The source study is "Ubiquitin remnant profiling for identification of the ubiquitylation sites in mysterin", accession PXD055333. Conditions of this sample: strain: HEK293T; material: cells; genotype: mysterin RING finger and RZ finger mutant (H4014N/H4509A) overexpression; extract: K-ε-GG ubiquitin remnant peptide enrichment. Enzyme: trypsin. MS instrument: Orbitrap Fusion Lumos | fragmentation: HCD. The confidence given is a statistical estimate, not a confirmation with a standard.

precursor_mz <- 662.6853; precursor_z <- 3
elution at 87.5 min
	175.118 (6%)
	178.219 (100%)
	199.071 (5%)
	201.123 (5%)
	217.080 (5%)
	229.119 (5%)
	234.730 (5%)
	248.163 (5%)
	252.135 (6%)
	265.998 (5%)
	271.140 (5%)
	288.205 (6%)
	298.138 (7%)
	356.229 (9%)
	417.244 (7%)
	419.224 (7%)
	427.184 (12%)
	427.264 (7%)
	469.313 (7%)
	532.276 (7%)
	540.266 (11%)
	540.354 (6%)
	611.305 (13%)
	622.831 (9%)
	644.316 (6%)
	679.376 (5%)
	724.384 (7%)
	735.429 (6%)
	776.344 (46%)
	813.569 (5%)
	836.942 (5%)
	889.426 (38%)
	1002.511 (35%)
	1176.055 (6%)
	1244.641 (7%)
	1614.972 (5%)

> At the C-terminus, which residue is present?
R (arginine).

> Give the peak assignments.
m/z 175.118: y1+
m/z 288.205: y2+
m/z 417.244: y3+
m/z 532.276: y4+
m/z 776.344: y6+
m/z 889.426: y7+
m/z 1002.511: y8+
m/z 1244.641: y9+
m/z 622.831: y9++
m/z 679.376: y10++
m/z 217.080: b2+
m/z 199.071: b2-H2O+
m/z 298.138: b3-H2O+
m/z 427.184: b4-H2O+
m/z 540.266: b5-H2O+
m/z 611.305: b6-H2O+
m/z 724.384: b7-H2O+
m/z 201.123: internal-VE-CO
m/z 229.119: internal-VE
m/z 356.229: internal-LK[GG]
m/z 427.264: internal-ALK[GG]
m/z 469.313: internal-LK[GG]L
m/z 540.354: internal-LALK[GG]

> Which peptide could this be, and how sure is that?
- ESVELALK[GG]LLDEDEIR - 0.99